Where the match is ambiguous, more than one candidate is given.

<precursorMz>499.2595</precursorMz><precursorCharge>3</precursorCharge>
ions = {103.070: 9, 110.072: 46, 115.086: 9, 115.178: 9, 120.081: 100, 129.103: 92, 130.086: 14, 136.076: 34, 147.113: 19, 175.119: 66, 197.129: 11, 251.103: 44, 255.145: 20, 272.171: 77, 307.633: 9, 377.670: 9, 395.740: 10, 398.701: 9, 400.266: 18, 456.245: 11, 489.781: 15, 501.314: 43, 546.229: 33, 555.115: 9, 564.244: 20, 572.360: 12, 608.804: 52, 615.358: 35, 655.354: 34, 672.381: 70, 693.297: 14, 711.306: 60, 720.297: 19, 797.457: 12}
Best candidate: EYRDFLGNTKPR (firm)
Formula: C66H102N20O20; Bond coverage: 9 of 11; Protein: Proton-coupled zinc antiporter SLC30A9, mitochondrial (SLC30A9, Q6PML9); Position in protein: 214-225; Organism: Homo sapiens; Neutral mass: 1494.757 Da; Order not fixed by the main ion series: Y2-D4
Peak identities:
* 120.08 = imm F
* 136.08 = imm Y
* 175.12 = y(1)
* 255.15 = y(2)-NH3
* 272.17 = y(2)
* 400.27 = y(3)
* 456.25 = y(11) 3+
* 501.31 = y(4)
* 546.23 = b(4)-H2O
* 564.24 = b(4)
* 615.36 = y(5)
* 655.35 = y(6)-NH3
* 672.38 = y(6)
* 693.30 = b(5)-H2O
* 711.31 = b(5)

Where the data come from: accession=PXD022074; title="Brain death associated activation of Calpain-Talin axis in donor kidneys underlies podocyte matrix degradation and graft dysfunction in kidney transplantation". The specimen is from Homo sapiens. Sample details: run type: fraction series; material: kidney cortex biopsy, pooled; fraction: gel slice 13. The digestion used trypsin. The data come from Q Exactive HF.